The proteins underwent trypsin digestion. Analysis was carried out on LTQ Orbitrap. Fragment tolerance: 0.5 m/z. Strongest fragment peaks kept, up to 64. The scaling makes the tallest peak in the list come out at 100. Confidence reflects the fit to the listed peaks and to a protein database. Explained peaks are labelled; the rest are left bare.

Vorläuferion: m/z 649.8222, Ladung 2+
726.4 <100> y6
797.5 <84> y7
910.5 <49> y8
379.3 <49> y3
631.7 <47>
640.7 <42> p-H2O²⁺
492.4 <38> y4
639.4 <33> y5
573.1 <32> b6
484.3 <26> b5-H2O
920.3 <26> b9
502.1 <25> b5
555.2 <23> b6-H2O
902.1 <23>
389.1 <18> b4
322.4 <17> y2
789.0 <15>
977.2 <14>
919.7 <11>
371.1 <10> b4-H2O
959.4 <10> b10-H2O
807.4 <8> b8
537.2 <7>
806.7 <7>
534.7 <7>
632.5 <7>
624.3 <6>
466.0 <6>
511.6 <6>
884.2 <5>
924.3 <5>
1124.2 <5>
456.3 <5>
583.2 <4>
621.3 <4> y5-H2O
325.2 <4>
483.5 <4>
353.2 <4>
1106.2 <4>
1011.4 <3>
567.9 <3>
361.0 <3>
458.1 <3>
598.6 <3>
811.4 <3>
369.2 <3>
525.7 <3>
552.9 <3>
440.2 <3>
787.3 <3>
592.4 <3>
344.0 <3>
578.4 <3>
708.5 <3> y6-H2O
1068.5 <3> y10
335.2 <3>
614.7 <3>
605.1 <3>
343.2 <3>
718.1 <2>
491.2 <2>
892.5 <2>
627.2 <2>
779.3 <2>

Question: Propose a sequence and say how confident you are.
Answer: DDGTLASFIGFR
Chance of being right: 99%
Close rivals: none

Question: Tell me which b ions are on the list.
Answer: b4, b5, b6, b8 and b9.

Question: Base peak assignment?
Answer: The ion at m/z 726.4 is y6, corresponding to the last 6 residues (SFIGFR), charge 1+.

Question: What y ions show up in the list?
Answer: y2, y3, y4, y5, y6, y7, y8 and y10.

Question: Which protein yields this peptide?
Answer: Glutamate dehydrogenase 2, mitochondrial (GDH2, Q33E23), residues 44 to 55; number of other genes with the same peptide: 2.